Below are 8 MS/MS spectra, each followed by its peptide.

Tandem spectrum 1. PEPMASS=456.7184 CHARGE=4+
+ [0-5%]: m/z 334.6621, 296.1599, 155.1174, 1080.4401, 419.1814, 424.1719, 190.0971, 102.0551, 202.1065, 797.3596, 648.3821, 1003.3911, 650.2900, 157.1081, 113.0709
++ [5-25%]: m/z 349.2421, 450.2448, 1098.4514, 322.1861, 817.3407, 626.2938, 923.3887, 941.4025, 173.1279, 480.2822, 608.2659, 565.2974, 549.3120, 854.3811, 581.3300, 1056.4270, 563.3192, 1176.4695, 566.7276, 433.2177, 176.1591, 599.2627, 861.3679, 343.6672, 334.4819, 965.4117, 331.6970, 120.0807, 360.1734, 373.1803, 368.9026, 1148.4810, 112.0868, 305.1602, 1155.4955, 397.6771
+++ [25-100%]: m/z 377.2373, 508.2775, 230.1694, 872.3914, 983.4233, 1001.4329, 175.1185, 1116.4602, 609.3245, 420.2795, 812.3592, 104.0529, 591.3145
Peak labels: 175.1185 [y1 +R]; 322.1861 [y2 +F]; 450.2448 [y3 +Q]; 549.3120 [y4 +V]; 648.3821 [y5 +V]; 872.3914 [y7 +GE(ca)]; 1001.4329 [y8 +E]; 1116.4602 [y9 +D]; 608.2659 [y10 2+ +V]; 377.2373 [b1 +(tmt)-F]; 508.2775 [b2 +M]; 609.3245 [b3 +T]; 1176.4695 [b8]; 157.1081 [y1-H2O]; 305.1602 [y2-NH3]; 433.2177 [y3-NH3]; 797.3596 [y6-H2O]; 854.3811 [y7-H2O]; 983.4233 [y8-H2O]; 1098.4514 [y9-H2O]; 599.2627 [y10-H2O 2+]; 591.3145 [b3-H2O]; 349.2421 [a1]; 480.2822 [a2]; 581.3300 [a3]; 1148.4810 [a8]; 102.0551 [imm. E]; 104.0529 [imm. M]; 112.0868 [imm. R-NH3]; 120.0807 [imm. F]; 230.1694 [tag ion]
Peptide: (tmt)-FMTVDEGEVVQFR + a calcium ion in place of two protons (+37.947 Da) (site open) - 0.90

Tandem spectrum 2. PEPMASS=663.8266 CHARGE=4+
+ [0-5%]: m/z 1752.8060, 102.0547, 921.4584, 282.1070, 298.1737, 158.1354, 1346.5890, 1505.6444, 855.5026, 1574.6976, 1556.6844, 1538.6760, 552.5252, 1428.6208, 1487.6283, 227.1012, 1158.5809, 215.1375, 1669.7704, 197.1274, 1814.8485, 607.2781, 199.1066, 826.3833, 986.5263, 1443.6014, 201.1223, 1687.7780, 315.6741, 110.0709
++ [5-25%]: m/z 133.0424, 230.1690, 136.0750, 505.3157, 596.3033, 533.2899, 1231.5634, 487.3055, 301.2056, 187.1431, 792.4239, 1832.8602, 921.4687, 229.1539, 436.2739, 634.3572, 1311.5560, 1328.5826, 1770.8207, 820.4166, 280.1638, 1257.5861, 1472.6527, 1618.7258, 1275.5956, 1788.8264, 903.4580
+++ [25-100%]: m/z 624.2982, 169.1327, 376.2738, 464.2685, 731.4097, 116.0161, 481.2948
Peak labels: 376.2738 [y1 +K(tmt)]; 505.3157 [y2 +E]; 634.3572 [y3 +E]; 731.4097 [y4 +P]; 1505.6444 [y10]; 1618.7258 [y11 +I]; 1832.8602 [y13 +TI]; 301.2056 [b1 +(tmt)-A]; 464.2685 [b2 +Y]; 624.2982 [b3 +C(cam)]; 820.4166 [b5 +PV]; 921.4687 [b6 +T]; 487.3055 [y2-H2O]; 1487.6283 [y10-H2O]; 1814.8485 [y13-H2O]; 903.4580 [b6-H2O]; 436.2739 [a2]; 596.3033 [a3]; 792.4239 [a5]; 169.1327 [int. PV-CO]; 187.1431 [int. TI-CO]; 197.1274 [int. PV]; 199.1066 [int. EP-CO]; 201.1223 [int. VT]; 215.1375 [int. TI]; 227.1012 [int. EP]; 280.1638 [int. PVT-H2O]; 298.1737 [int. PVT]; 102.0547 [imm. E]; 133.0424 [imm. C(cam)]; 136.0750 [imm. Y]; 230.1690 [tag ion]
Peptide: (tmt)-AYC(cam)PVTIIDDTLYEPEEK(tmt) with a calcium ion in place of two protons (+37.947 Da) (unlocalised) - 0.90
From protein: Calx-beta domain-containing protein (NEMVEDRAFT_v1g107201, A7S789)

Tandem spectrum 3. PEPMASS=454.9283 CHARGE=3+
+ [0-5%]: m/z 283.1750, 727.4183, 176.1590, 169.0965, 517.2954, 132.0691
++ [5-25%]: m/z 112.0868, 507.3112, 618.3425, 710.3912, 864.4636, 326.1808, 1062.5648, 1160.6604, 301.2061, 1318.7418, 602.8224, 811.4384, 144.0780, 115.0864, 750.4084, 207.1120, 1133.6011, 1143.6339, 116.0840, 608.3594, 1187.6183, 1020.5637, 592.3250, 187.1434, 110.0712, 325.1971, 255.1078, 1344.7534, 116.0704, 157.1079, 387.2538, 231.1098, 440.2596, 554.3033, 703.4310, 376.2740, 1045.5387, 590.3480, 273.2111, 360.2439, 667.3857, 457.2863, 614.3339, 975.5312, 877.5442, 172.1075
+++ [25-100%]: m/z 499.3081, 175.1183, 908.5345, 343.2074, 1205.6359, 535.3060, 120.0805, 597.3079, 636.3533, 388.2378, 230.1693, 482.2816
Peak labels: 175.1183 [y1 +R]; 343.2074 [y3 +PA]; 172.1075 [y3 2+]; 499.3081 [y4 +R]; 614.3339 [y5 +D]; 727.4183 [y6 +I]; 975.5312 [y8 +FT]; 1062.5648 [y9 +S]; 301.2061 [b1 +(tmt)-A]; 388.2378 [b2 +S]; 535.3060 [b3 +F]; 636.3533 [b4 +T]; 864.4636 [b6 +ID]; 1020.5637 [b7 +R]; 157.1079 [y1-H2O]; 325.1971 [y3-H2O]; 326.1808 [y3-NH3]; 482.2816 [y4-NH3]; 597.3079 [y5-NH3]; 710.3912 [y6-NH3]; 811.4384 [y7-NH3]; 1045.5387 [y9-NH3]; 517.2954 [b3-H2O]; 618.3425 [b4-H2O]; 273.2111 [a1]; 360.2439 [a2]; 507.3112 [a3]; 608.3594 [a4]; 169.0965 [int. PA]; 112.0868 [imm. R-NH3]; 120.0805 [imm. F]; 230.1693 [tag ion]
Peptide: (tmt)-ASFTIDRPAR - 0.99
Elemental formula: C57[13C]4H100N17[15N]O17
Monoisotopic mass: 1361.7618 Da
Error: +0.9 ppm
Cleavage: one end was not made by the enzyme

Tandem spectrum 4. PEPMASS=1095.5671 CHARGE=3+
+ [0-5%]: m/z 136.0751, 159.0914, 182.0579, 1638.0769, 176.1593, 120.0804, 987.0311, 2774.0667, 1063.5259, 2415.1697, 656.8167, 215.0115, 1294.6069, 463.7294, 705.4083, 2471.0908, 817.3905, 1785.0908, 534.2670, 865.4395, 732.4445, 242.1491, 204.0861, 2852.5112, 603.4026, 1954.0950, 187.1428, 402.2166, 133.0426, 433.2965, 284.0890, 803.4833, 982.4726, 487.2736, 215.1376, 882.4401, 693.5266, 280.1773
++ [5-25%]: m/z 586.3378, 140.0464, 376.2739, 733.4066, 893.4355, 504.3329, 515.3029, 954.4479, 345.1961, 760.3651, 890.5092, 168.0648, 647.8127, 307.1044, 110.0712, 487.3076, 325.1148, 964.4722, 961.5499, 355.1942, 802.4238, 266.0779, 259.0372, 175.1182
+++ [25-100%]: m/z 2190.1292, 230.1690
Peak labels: 376.2739 [y1 +K(tmt)]; 504.3329 [y3 +GA]; 603.4026 [y4 +V]; 732.4445 [y5 +E]; 803.4833 [y6 +A]; 890.5092 [y7 +S]; 961.5499 [y8 +A]; 987.0311 [y17 2+]; 487.2736 [b2 +(tmt)-QE]; 760.3651 [b5 +TGN(deam)]; 817.3905 [b6 +G]; 954.4479 [b7 +H]; 534.2670 [b8 2+ +L]; 656.8167 [b11 2+ +SAS]; 487.3076 [y3-NH3]; 586.3378 [y10-NH3 2+]; 1294.6069 [b11-H2O]; 647.8127 [b11-H2O 2+]; 110.0712 [imm. H]; 120.0804 [imm. F]; 230.1690 [tag ion]
Peptide: (tmt)-QETGN(deam)GHLSASPPFTDLNNLASAEVGAK(tmt) - 0.85
Elemental formula: C136[13C]8H228N36[15N]2O49
Monoisotopic mass: 3283.6726 Da
Error: +2.1 ppm
From protein: Allantoate amidinohydrolase (NEMVEDRAFT_v1g235970, A7SUH3)

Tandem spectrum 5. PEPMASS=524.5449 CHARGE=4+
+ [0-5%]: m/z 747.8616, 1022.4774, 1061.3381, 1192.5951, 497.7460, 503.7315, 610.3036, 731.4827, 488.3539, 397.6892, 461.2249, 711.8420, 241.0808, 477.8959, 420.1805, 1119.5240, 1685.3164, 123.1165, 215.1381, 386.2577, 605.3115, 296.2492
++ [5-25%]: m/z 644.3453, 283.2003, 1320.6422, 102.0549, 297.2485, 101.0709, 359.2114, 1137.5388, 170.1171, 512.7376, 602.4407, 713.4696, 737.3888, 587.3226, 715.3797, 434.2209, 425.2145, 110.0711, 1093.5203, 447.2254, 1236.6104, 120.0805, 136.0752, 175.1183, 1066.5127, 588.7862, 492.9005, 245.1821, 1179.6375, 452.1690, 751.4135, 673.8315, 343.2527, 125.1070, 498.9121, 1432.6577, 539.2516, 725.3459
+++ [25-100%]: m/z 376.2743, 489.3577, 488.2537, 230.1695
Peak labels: 376.2743 [y1 +K(tmt)]; 489.3577 [y2 +I]; 245.1821 [y2 2+]; 602.4407 [y3 +L]; 731.4827 [y4 +E]; 359.2114 [b1 +(tmt)-E]; 488.2537 [b2 +E]; 587.3226 [b3 +V]; 644.3453 [b4 +G]; 715.3797 [b5 +A]; 1066.5127 [b8 +TVE(na)]; 713.4696 [y4-H2O]; 101.0709 [imm. Q]; 102.0549 [imm. E]; 230.1695 [tag ion]
Peptide: (tmt)-EEVGATVEAVQELIK(tmt) plus a sodium ion in place of a proton (+21.982 Da), site not determined - 0.90
From protein: Spectrin beta chain (NEMVEDRAFT_v1g165235, A7S1C0)

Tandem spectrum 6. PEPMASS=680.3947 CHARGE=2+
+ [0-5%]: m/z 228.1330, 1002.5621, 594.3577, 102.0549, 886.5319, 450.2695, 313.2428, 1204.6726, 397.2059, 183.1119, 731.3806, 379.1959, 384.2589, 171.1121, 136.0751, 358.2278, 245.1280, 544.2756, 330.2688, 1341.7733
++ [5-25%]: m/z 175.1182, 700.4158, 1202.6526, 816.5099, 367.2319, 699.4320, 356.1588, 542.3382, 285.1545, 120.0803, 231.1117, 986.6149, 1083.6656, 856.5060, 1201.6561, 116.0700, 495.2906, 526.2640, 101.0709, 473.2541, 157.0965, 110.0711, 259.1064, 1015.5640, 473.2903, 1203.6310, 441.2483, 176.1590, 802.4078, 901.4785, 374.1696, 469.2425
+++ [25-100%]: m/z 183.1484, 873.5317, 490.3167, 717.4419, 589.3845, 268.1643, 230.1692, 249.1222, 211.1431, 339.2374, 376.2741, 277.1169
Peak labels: 376.2741 [y1 +K(tmt)]; 490.3167 [y2 +N]; 589.3845 [y3 +V]; 717.4419 [y4 +Q]; 816.5099 [y5 +V]; 873.5317 [y6 +G]; 986.6149 [y7 +I]; 1083.6656 [y8 +P]; 542.3382 [y8 2+]; 277.1169 [b2 +EF]; 374.1696 [b3 +P]; 544.2756 [b5 +IG]; 473.2903 [y2-NH3]; 699.4320 [y4-H2O]; 700.4158 [y4-NH3]; 856.5060 [y6-NH3]; 259.1064 [b2-H2O]; 356.1588 [b3-H2O]; 469.2425 [b4-H2O]; 526.2640 [b5-H2O]; 102.0549 [a1]; 249.1222 [a2]; 157.0965 [int. GV]; 171.1121 [int. IG]; 183.1484 [int. PI-CO]; 211.1431 [int. PI]; 228.1330 [int. VQ]; 245.1280 [int. FP]; 268.1643 [int. PIG]; 285.1545 [int. GVQ]; 367.2319 [int. PIGV]; 495.2906 [int. PIGVQ]; 594.3577 [int. PIGVQV]; 101.0709 [imm. Q]; 120.0803 [imm. F]; 230.1692 [tag ion]
Peptide: EFPIGVQVNK(tmt) - 0.99
Elemental formula: C60[13C]4H103N14[15N]O17
Monoisotopic mass: 1358.7761 Da
Error: -0.9 ppm
From protein: Uncharacterized protein (NEMVEDRAFT_v1g238064, A7RGF1)

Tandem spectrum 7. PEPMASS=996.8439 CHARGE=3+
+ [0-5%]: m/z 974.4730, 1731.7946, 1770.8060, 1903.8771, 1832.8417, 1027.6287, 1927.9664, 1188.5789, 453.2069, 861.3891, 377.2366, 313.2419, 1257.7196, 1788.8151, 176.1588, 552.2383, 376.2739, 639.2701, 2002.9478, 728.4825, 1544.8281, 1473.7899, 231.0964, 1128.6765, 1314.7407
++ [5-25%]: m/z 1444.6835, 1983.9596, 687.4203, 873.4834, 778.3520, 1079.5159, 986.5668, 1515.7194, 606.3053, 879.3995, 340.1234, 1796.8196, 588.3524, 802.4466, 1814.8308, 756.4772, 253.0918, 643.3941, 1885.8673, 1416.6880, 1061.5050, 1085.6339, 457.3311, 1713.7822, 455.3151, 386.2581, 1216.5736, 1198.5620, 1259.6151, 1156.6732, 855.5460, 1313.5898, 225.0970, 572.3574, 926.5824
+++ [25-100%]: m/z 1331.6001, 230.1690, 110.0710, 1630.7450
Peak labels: 231.0964 [y2 +PD]; 588.3524 [y3 +K(tmt)]; 687.4203 [y4 +V]; 802.4466 [y5 +D]; 873.4834 [y6 +A]; 986.5668 [y7 +L]; 1085.6339 [y8 +V]; 1156.6732 [y9 +A]; 1257.7196 [y10 +T]; 1473.7899 [y12 +DT]; 1544.8281 [y13 +A]; 377.2366 [b1 +(tmt)-F]; 606.3053 [b3 +ND]; 778.3520 [b5 +GD]; 879.3995 [b6 +T]; 1079.5159 [b8 +IS]; 1216.5736 [b9 +H]; 1331.6001 [b10 +D]; 1444.6835 [b11 +I]; 1515.7194 [b12 +A]; 1630.7450 [b13 +D]; 1731.7946 [b14 +T]; 1832.8417 [b15 +T]; 1903.8771 [b16 +A]; 2002.9478 [b17 +V]; 861.3891 [b6-H2O]; 974.4730 [b7-H2O]; 1061.5050 [b8-H2O]; 1198.5620 [b9-H2O]; 1313.5898 [b10-H2O]; 1713.7822 [b14-H2O]; 1814.8308 [b15-H2O]; 1885.8673 [b16-H2O]; 1188.5789 [a9]; 1416.6880 [a11]; 225.0970 [int. SH]; 253.0918 [int. HD]; 340.1234 [int. SHD]; 453.2069 [int. ISHD]; 455.3151 [int. K(tmt)P]; 457.3311 [int. VK(tmt)]; 572.3574 [int. DVK(tmt)]; 643.3941 [int. ADVK(tmt)]; 110.0710 [imm. H]; 230.1690 [tag ion]
Peptide: (tmt)-FNDGDTISHDIADTTAVLADVK(tmt)PD - 0.99
Elemental formula: C124[13C]8H208N30[15N]2O46
Monoisotopic mass: 2987.5130 Da
Error: -1.0 ppm
From protein: Tudor domain-containing protein (NEMVEDRAFT_v1g248415, A7T0X8)
Cleavage: one end was not made by the enzyme

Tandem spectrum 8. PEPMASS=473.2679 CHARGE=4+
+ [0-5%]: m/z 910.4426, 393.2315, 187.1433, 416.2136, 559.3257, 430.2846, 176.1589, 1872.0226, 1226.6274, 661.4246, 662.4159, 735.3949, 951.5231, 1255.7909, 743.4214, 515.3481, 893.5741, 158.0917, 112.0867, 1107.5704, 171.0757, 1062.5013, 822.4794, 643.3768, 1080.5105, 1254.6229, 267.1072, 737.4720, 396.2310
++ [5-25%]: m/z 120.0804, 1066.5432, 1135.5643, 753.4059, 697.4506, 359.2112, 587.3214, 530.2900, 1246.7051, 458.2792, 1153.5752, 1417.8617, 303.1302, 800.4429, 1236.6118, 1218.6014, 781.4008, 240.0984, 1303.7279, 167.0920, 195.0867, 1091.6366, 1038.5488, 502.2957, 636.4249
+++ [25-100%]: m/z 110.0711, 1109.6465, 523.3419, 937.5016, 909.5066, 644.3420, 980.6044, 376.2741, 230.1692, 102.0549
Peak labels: 376.2741 [y1 +K(tmt)]; 523.3419 [y2 +F]; 636.4249 [y3 +L]; 737.4720 [y4 +T]; 743.4214 [b4]; 800.4429 [b5 +G]; 937.5016 [b6 +H]; 1066.5432 [b7 +E]; 1153.5752 [b8 +S]; 1254.6229 [b9 +T]; 1135.5643 [b8-H2O]; 1236.6118 [b9-H2O]; 909.5066 [a6]; 1038.5488 [a7]; 1226.6274 [a9]; 102.0549 [imm. E]; 110.0711 [imm. H]; 112.0867 [imm. R-NH3]; 120.0804 [imm. F]; 230.1692 [tag ion]
Peptide: (tmt)-REVEGHESTLFK(tmt) - 0.99
Elemental formula: C78[13C]8H138N20[15N]2O25
Monoisotopic mass: 1889.0413 Da
Error: +0.7 ppm
From protein: Gelsolin-like domain-containing protein (NEMVEDRAFT_v1g98719, A7RZ87)
Cleavage: one end was not made by the enzyme

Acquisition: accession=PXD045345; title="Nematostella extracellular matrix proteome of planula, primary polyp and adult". This sample is of Nematostella vectensis origin. The study defines the extracellular matrix proteome (matrisome) of the sea anemone Nematostella vectensis and how it changes across life stages. Decellularized mesoglea from planula larvae (3 dpf), primary polyps (10 dpf) and adults was analysed in biological triplicates by TMT9plex quantitative proteomics with high pH fractionation. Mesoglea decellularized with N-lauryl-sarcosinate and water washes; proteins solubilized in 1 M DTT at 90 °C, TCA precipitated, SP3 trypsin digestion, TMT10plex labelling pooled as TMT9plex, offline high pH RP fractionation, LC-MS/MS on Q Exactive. Enzymatic digestion was performed using trypsin. Mass spectrometer used: Q Exactive.